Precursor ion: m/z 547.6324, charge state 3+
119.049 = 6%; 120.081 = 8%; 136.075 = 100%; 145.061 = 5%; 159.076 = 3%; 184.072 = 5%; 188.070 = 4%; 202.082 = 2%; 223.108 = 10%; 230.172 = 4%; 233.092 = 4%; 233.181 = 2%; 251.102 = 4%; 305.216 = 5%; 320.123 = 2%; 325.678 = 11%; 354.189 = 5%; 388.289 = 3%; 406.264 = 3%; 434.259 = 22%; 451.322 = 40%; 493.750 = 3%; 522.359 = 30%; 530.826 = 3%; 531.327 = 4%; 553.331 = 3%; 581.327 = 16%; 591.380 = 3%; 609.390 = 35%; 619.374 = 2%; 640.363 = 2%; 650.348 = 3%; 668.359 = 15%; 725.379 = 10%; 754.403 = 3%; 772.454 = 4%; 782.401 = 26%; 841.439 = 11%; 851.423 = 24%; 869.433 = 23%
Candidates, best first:
1) [TMTpro]-EFSGGSYSAK[TMTpro]: 99%
Modified residues: a TMTpro tag on the N-terminus and a TMTpro tag on K10; Error: +3.1 ppm; Order taken from the database: none
Peak assignments:
136.075 Imm-Y
451.322 y1
609.390 y3
522.359 y2
782.401 b5
851.423 b6-H2O
869.433 b6
434.259 b1
581.327 b2
668.359 b3
841.439 a6
725.379 b4
223.108 internal-SY-CO
120.081 Imm-F
305.216 tag ion
184.072 internal-SGG-H2O
145.061 internal-SG
251.102 internal-SY
772.454 y4
233.092 internal-SY-H2O
650.348 b3-H2O
159.076 internal-SA
553.331 a2
591.380 y3-H2O
406.264 a1
754.403 a5
202.082 internal-SGG
640.363 a3

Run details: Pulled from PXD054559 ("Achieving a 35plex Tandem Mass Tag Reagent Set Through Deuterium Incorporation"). Sampled organism(s): Homo sapiens. The sample: material: cells. The proteins underwent trypsin digestion. Fragmentation method: HCD.